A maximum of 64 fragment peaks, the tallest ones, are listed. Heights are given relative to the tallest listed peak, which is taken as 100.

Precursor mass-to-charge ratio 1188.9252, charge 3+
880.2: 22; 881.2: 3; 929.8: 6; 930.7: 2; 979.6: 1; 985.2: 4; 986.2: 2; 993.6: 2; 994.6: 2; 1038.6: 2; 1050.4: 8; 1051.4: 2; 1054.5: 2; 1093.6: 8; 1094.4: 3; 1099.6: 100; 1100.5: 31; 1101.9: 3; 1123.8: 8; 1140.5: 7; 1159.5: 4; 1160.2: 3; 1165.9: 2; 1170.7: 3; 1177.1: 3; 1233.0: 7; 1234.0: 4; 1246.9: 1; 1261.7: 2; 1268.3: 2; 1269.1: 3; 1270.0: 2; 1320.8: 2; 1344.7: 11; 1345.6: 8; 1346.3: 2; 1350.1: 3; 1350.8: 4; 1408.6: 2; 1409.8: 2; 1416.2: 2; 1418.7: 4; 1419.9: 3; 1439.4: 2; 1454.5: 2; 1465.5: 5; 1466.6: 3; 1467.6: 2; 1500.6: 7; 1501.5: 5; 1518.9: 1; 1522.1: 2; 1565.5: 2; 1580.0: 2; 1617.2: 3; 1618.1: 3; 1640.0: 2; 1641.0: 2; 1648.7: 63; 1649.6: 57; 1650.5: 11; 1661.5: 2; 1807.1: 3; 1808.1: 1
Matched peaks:
m/z 1099.6: y30^3+ or y10-18
m/z 1648.7: y30^2+
m/z 880.2: y16^2+
m/z 1093.6: y30-18^3+ or y30-17^3+
m/z 1123.8: y20^2+
m/z 1418.7: y13
m/z 1170.7: y11-18
m/z 1807.1: b16
m/z 1268.3: y23^2+
m/z 1808.1: b16 isotope
Leading candidate: [+57.0215]-VLPAQATEYAFAFIQVPQDDDARTDAVDSVVR
Posterior probability: 0.35
Observed mass: 3563.754 Da

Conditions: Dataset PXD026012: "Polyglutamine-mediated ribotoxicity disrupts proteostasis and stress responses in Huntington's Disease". The study covers Homo sapiens and Mus musculus. Recorded for this sample: method: CID, ion trap MS/MS peak list (MaxQuant). Proteolysis was carried out with trypsin. The fragment scans are low resolution (about ±0.5 m/z).